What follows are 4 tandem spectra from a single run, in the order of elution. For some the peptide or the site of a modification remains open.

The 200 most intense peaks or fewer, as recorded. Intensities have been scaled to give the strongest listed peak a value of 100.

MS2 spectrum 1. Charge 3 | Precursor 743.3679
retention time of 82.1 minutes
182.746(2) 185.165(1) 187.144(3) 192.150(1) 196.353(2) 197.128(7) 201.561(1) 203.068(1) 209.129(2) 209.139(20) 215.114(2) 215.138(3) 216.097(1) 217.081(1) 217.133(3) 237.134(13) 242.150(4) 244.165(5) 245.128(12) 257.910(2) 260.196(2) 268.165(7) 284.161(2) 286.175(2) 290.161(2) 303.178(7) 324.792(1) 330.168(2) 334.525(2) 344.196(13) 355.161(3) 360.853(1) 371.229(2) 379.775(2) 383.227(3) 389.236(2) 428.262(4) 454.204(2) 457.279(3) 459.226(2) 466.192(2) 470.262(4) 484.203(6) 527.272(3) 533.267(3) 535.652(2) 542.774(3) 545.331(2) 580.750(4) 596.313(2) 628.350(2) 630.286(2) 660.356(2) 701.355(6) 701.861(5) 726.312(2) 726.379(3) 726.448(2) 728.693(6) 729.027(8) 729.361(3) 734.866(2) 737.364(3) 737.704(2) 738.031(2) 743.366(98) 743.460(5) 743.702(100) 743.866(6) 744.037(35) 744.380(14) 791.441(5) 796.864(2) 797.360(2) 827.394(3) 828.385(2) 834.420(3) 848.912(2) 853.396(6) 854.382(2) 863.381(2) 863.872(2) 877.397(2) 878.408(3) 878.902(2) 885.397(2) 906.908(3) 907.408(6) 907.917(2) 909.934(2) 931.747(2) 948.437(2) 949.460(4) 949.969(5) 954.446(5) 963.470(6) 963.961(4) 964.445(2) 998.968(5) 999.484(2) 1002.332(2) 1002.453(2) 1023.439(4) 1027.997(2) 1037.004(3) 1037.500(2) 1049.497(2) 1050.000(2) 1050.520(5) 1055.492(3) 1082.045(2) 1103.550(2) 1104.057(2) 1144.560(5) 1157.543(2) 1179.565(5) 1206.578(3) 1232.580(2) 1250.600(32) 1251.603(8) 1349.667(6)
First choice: LTAIGYGETRPVATNETEAGR + a sodium ion in place of a proton (+21.982 Da) (site open) [low]
Identified fragments:
- y3, 303.178
- y5, 533.267
- y8, 877.397
- y9, 948.437
- y11, 1144.560
- y13 2+, 701.355
- b2, 215.138
- b3, 286.175
- b8, 827.394
- b10 2+, 542.774
- b18 2+, 963.470
- b19 2+, 998.968
- y2-NH3, 215.114
- y15-NH3 2+, 796.864
- y16-NH3 2+, 878.408
- y17-NH3 2+, 906.908
- y20-NH3 2+, 1049.497
- b2-H2O, 197.128
- b3-H2O, 268.165
- b18-H2O 2+, 954.446
- a2, 187.144
- precursor-H2O 3+, 737.364
- precursor 3+, 743.366
- internal AIG, 242.150
- y13 2+ iso1, 701.861
- precursor-H2O 3+ iso1, 737.704
- precursor 3+ iso1, 743.702
- precursor 3+ iso2, 744.037
- y15-NH3 2+ iso1, 797.360
- y17-NH3 2+ iso1, 907.408
- y17-NH3 2+ iso2, 907.917
- y20-NH3 2+ iso1, 1050.000

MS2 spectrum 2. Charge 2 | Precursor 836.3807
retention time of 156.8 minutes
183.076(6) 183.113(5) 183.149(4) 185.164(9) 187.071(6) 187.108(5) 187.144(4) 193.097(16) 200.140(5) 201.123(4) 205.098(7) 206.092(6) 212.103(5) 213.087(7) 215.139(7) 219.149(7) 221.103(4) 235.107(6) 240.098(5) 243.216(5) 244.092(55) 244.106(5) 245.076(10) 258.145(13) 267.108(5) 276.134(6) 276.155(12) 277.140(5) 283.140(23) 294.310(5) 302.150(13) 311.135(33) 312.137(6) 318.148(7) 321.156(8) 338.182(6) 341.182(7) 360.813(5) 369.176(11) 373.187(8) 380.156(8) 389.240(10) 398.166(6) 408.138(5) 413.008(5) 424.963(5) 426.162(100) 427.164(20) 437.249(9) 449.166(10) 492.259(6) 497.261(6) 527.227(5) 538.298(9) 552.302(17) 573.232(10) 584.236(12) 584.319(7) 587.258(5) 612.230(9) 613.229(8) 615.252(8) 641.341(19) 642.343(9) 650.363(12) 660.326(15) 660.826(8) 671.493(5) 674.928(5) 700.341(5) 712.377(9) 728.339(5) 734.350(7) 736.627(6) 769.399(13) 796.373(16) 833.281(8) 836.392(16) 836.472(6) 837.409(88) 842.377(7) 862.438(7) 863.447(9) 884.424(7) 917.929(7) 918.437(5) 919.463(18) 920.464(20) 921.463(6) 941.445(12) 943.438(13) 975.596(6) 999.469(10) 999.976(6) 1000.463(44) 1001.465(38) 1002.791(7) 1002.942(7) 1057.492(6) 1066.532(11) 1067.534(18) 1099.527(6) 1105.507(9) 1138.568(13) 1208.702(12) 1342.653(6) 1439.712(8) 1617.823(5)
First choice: [Glu->pyro-Glu]-EAGADFVGFEDYIEK [medium]
Identified fragments:
- y2, 276.155
- y3, 389.240
- y4, 552.302
- y6, 796.373
- y7, 943.438
- y8, 1000.463
- y9, 1099.527
- b2, 183.076
- b3, 240.098
- b4, 311.135
- b5, 426.162
- b6, 573.232
- y2-H2O, 258.145
- a3, 212.103
- a4, 283.140
- a5, 398.166
- internal GAD, 244.092
- internal EDY, 408.138
- internal GFED, 449.166
- b4 iso1, 312.137
- b5 iso1, 427.164
- y8 iso1, 1001.465

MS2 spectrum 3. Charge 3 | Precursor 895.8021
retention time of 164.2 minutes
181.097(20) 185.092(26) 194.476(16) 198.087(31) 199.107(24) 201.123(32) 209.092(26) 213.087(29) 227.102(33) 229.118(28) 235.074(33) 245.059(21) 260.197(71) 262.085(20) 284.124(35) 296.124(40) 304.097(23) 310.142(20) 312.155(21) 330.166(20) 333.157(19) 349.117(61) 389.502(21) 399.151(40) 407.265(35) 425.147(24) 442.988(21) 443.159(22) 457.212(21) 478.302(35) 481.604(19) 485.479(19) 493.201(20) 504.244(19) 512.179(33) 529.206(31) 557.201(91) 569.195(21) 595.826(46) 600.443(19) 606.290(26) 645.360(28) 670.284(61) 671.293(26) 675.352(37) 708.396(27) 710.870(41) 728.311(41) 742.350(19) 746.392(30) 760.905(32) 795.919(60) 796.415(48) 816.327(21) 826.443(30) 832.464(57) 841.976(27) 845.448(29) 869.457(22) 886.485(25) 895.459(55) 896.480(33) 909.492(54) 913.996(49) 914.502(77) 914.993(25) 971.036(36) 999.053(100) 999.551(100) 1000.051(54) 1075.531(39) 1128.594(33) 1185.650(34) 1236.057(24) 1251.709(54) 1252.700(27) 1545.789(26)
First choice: EPSM[Oxidation]NLGLGSAFGRPPHLVTEAFLK selected as M+1 [fairly high]
Identified fragments:
- y2, 260.197
- y3, 407.265
- y4, 478.302
- y6, 708.396
- y11, 1251.709
- y15 2+, 841.976
- y17 2+, 913.996
- y19 2+, 999.053
- b2, 227.102
- b2-H2O, 209.092
- b3-H2O, 296.124
- b4-H2O, 443.159
- b5-H2O, 557.201
- b6-H2O, 670.284
- a2, 199.107
- internal VTE-H2O, 312.155
- internal VTE, 330.166
- internal SM[Oxidation]N, 349.117
- b6-H2O iso1, 671.293
- y17 2+ iso1, 914.502
- y19 2+ iso1, 999.551
- y19 2+ iso2, 1000.051

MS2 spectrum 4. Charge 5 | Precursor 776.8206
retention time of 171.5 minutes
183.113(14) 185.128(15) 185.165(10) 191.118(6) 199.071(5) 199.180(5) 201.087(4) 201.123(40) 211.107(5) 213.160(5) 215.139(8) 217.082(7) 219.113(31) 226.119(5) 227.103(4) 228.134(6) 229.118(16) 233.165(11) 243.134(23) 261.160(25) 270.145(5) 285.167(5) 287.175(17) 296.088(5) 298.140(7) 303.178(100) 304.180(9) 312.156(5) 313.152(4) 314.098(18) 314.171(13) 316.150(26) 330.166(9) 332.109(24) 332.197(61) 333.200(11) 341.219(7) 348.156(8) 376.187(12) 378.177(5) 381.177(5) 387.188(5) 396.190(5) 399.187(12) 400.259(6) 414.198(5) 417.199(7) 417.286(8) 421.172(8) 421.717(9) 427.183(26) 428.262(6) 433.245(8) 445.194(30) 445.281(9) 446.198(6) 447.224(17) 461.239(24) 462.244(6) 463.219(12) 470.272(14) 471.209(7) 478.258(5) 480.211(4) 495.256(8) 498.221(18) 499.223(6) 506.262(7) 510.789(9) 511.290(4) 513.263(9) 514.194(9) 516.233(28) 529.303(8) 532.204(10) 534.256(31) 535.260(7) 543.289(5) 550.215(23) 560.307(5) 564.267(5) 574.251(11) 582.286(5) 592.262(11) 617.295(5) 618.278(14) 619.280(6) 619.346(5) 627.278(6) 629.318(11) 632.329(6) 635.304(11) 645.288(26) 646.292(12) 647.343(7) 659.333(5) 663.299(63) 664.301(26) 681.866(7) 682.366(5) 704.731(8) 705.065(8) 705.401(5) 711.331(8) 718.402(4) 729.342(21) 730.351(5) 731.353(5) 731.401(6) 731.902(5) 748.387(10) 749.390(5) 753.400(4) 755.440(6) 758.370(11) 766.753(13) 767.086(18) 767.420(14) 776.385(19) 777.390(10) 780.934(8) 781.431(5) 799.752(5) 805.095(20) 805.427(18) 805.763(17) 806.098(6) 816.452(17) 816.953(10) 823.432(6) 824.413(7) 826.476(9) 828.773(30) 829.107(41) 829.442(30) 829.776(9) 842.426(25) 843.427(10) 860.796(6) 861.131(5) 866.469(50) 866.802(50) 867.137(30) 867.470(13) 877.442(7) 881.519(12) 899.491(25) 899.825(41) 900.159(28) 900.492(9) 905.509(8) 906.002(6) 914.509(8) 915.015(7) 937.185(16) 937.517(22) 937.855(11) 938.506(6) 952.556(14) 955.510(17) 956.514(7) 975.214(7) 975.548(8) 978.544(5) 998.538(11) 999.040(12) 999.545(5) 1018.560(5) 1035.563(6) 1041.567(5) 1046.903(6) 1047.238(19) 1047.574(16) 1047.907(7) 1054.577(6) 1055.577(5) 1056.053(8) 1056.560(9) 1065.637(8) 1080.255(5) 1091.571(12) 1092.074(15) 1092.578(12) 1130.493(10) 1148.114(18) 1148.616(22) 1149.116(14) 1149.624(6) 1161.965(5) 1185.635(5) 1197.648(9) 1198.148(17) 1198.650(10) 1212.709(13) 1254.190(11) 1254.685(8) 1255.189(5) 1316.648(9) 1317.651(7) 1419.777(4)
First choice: EVPAGSTVSELLVIADADRQPVAVVVNEHIVRPDQR selected as M+1 [fairly high]
Identified fragments:
- y2, 303.178
- y8 2+, 510.789
- y10 2+, 632.329
- y11 2+, 681.866
- y12 2+, 731.401
- y13 2+, 780.934
- y14 2+, 816.452
- y16 2+, 914.509
- y17 2+, 978.544
- y18 3+, 704.731
- y20 3+, 766.753
- y21 3+, 805.095
- y22 3+, 828.773
- y23 3+, 866.469
- y24 3+, 899.491
- y25 3+, 937.185
- y28 3+, 1046.903
- b2, 229.118
- y2-H2O, 285.167
- y6-NH3, 753.400
- y16-H2O 2+, 905.509
- b2-H2O, 211.107
- a2, 201.123
- internal PAG, 226.119
- internal VSE-H2O, 298.140
- internal SEL-H2O, 312.156
- internal PAGS, 313.152
- internal VSE, 316.150
- internal SEL, 330.166
- internal PAGST, 414.198
- internal TVSE, 417.199
- internal PAGSTV, 513.263
- y2 iso1, 304.180
- y8 2+ iso1, 511.290
- y11 2+ iso1, 682.366
- y18 3+ iso1, 705.065
- y18 3+ iso2, 705.401
- y12 2+ iso1, 731.902
- y20 3+ iso1, 767.086
- y20 3+ iso2, 767.420
- y13 2+ iso1, 781.431
- y21 3+ iso1, 805.427
- y21 3+ iso2, 805.763
- y21 3+ iso3, 806.098
- y14 2+ iso1, 816.953
- y22 3+ iso1, 829.107
- y22 3+ iso2, 829.442
- y22 3+ iso3, 829.776
- y23 3+ iso1, 866.802
- y23 3+ iso2, 867.137
- y23 3+ iso3, 867.470
- y24 3+ iso1, 899.825
- y24 3+ iso2, 900.159
- y24 3+ iso3, 900.492
- y16 2+ iso1, 915.015
- y25 3+ iso1, 937.517
- y25 3+ iso2, 937.855
- y28 3+ iso1, 1047.238
- y28 3+ iso2, 1047.574
- y28 3+ iso3, 1047.907

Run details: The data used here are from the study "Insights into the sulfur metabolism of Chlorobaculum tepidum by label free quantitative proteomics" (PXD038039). The sample originates from Chlorobaculum tepidum TLS. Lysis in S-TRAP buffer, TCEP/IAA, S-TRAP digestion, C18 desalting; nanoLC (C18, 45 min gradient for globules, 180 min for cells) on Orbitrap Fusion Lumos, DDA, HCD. Sample details: material: whole cell lysate; time: 20 hours post incubation. The peptides come from proteins digested with trypsin. Fragmentation = HCD.